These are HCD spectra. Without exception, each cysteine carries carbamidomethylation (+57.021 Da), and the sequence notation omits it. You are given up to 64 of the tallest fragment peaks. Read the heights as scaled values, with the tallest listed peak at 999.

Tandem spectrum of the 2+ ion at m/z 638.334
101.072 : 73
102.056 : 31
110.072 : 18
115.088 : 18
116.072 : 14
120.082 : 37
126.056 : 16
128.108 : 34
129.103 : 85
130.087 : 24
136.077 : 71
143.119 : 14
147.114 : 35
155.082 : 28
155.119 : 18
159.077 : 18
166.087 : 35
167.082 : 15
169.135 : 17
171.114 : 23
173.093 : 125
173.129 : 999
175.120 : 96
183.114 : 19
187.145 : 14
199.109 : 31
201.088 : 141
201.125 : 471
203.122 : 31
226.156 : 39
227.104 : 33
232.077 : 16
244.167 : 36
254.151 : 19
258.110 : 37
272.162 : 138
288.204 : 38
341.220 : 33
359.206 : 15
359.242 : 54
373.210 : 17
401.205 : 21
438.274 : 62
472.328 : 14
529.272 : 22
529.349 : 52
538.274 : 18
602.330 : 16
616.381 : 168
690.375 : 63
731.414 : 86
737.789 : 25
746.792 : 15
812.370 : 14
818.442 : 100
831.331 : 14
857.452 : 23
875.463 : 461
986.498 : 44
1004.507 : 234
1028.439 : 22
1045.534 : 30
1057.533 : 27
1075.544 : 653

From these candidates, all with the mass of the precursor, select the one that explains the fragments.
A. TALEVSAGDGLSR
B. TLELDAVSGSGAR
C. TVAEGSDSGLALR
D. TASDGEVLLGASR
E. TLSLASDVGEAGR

The answer is TVAEGSDSGLALR, option C. Matched ions (b and y): 2 for A, 1 for B, 15 for C, 3 for D and 1 for E.

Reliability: near certain, 99%
Peak annotations: immonium E at 102.06; internal-VA-28 at 143.12; internal-VA at 171.11; internal-AE-28 at 173.09; a2 at 173.13; y1 at 175.12; b2-18 at 183.11; internal-AE at 201.09; b2 at 201.13; a3 at 244.17; b3-18 at 254.15; internal-AEG at 258.11; b3 at 272.16; y2 at 288.20; y3 at 359.24; a4 at 373.21; b4 at 401.21; y4 at 472.33; y11-18^2+ at 529.27; y5 at 529.35; y11^2+ at 538.27; y6 at 616.38; y7 at 731.41; y8 at 818.44; y9-18 at 857.45; y9 at 875.46; y10-18 at 986.50; y10 at 1004.51; y11-18 at 1057.53; y11 at 1075.54